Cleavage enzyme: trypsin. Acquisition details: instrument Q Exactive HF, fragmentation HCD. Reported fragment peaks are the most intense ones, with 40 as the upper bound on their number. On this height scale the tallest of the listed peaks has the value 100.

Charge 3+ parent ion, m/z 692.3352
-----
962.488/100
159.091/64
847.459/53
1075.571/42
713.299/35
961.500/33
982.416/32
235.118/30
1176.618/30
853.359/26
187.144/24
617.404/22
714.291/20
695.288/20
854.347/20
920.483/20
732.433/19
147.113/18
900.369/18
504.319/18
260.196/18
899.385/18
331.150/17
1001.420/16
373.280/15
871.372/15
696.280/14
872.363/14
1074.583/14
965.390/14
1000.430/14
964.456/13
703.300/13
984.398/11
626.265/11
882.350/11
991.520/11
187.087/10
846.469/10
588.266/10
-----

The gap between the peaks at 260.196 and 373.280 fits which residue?
The distance between the peaks is 113.084, which fits the residue mass of leucine or isoleucine (L/I), 113.084.

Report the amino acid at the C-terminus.
K (lysine).

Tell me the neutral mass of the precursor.
That works out to 2073.984 Da: (m/z − 1.00728) × 3.

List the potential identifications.
HPNYNSWTLDN(+0.98)DIMLIK 0.98

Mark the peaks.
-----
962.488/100 y8
159.091/64 W immonium
847.459/53 y7
1075.571/42 y9
713.299/35 b6
961.500/33 ?
982.416/32 b8-H2O
235.118/30 b2
1176.618/30 y10
853.359/26 ?
187.144/24 y3^2
617.404/22 y5
714.291/20 ?
695.288/20 b6-H2O
854.347/20 ?
920.483/20 ?
732.433/19 y6
147.113/18 y1
900.369/18 ?
504.319/18 y4
260.196/18 y2
899.385/18 b7
331.150/17 b3-H2O
1001.420/16 ?
373.280/15 y3
871.372/15 ?
696.280/14 b6-NH3
872.363/14 ?
1074.583/14 ?
965.390/14 ?
1000.430/14 b8
964.456/13 ?
703.300/13 ?
984.398/11 ?
626.265/11 b5
882.350/11 b7-NH3
991.520/11 ?
187.087/10 ?
846.469/10 ?
588.266/10 ?
-----

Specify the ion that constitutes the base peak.
m/z 962.488 is y8: the last 8 residues (DNDIMLIK), charge 1+.

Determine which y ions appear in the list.
y1, y2, y3, y4, y5, y6, y7, y8, y9 and y10.

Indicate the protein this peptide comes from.
Anionic trypsin-2 (Prss2, P07146, Mus musculus), residues 96 to 112.

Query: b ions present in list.
b2, b5, b6, b7 and b8.